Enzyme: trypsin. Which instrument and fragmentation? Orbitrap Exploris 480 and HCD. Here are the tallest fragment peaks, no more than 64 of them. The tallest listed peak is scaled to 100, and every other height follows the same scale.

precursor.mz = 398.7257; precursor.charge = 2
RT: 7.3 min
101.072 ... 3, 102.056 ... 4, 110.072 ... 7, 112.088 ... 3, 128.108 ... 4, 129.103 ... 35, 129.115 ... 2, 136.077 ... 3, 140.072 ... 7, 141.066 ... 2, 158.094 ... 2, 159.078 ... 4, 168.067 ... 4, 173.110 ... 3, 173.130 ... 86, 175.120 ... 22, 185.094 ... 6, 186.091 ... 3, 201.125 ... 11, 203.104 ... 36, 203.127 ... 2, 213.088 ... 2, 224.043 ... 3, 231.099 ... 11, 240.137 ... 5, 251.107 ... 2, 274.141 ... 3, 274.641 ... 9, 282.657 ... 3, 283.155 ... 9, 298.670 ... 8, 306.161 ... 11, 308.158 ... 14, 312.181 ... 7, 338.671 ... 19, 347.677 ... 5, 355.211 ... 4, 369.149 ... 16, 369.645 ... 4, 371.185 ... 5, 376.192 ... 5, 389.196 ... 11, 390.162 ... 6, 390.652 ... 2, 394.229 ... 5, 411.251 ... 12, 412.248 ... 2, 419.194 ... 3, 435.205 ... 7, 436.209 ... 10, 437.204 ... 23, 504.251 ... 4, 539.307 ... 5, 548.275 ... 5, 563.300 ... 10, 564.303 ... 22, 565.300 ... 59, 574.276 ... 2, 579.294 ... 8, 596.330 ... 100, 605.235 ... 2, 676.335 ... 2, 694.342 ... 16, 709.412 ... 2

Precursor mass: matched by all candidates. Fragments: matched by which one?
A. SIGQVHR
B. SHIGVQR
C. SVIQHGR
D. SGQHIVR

Candidate A.

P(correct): 99%
Ions assigned:
| m/z | ion |
|---|---|
| 175.120 | y1 |
| 312.181 | y2 |
| 411.251 | y3 |
| 539.307 | y4 |
| 596.330 | y5 |
| 298.670 | y5 2+ |
| 709.412 | y6 |
| 355.211 | y6 2+ |
| 201.125 | b2 |
| 158.094 | y1-NH3 |
| 240.137 | b3-H2O |
| 173.130 | a2 |
| 101.072 | immonium Q |
| 110.072 | immonium H |
| 112.088 | immonium R-NH3 |
| 129.115 | immonium R |